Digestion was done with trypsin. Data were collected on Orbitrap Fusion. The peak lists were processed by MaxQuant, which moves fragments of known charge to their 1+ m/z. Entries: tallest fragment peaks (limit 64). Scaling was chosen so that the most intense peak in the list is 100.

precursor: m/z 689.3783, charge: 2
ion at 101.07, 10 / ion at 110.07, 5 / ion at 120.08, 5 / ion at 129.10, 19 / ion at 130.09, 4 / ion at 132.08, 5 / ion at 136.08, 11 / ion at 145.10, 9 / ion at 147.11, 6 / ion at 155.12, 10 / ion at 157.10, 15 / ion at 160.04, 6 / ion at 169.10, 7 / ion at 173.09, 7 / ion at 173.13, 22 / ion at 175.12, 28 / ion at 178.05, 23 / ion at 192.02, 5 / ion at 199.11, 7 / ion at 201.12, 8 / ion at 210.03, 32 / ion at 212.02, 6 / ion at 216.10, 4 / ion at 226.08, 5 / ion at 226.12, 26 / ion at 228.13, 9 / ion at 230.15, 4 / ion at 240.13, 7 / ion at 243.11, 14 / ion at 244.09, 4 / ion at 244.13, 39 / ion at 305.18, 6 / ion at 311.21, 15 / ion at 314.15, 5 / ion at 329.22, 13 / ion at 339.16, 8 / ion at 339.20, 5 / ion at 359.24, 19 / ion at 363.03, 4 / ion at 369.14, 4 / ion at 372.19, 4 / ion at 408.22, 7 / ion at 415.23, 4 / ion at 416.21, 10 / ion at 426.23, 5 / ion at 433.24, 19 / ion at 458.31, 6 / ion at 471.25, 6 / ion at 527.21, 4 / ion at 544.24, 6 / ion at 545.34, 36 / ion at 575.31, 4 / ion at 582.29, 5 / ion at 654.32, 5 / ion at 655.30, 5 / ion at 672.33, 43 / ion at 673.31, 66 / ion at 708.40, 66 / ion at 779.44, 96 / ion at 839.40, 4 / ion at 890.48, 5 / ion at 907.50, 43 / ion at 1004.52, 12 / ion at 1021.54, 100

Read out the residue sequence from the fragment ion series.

The precursor at m/z 689.3783 with charge 2+ has a neutral mass of 1376.742 Da.

y-ion series, C-terminus onward, starting at 19.018 (water plus a proton):
y1 175.12: +156.10 = R
y3 359.24: +184.12 = possibly A + L/I
y4 458.31: +99.07 = V
y5 545.34: +87.03 = S
y6 708.40: +163.06 = Y
y7 779.44: +71.04 = A
y8 907.50: +128.06 = Q
y9 1021.54: +114.04 = N
From: last y ion; to: whole peptide (MH+); difference: 356.21 = a stretch that the mass alone does not identify

b ladder from the N-terminus, baseline proton = 1.007:
b? 157.10: +156.09 = possibly R, or G + V
b? 244.13: +87.03 = S
b? 471.25: +227.12 = possibly A + R, or L/I + N, or Q + V

Across the two ladders, b 244.13 to the complement of y 1021.54: 113.09 = L/I

The steps fix [gap 156.09]SLNQAYSV[gap 184.12]R, where a mass stands for residues that they leave open. Leu and Ile weigh the same, so both are written L.

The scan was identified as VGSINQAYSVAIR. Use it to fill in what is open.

156.09 Da is VG, whose residues add up to 156.090.
184.12 Da is AI, whose residues add up to 184.121.
The whole peptide comes to 1376.741 Da, against 1376.742 measured.

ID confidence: confident
Fragment assignments:
  101.07 immonium Q
  129.10 a2
  136.08 immonium Y
  157.10 b2
  173.13 int. SI-CO
  175.12 y1
  201.12 int. SI
  226.12 b3-H2O
  228.13 int. IN
  243.11 int. NQ
  244.13 b3
  314.15 int. NQA
  339.20 b4-H2O
  359.24 y3
  372.19 int. GSIN
  458.31 y4
  471.25 b5
  545.34 y5
  582.29 b6-NH3
  708.40 y6
  779.44 y7
  890.48 y8-NH3
  907.50 y8
  1004.52 y9-NH3
  1021.54 y9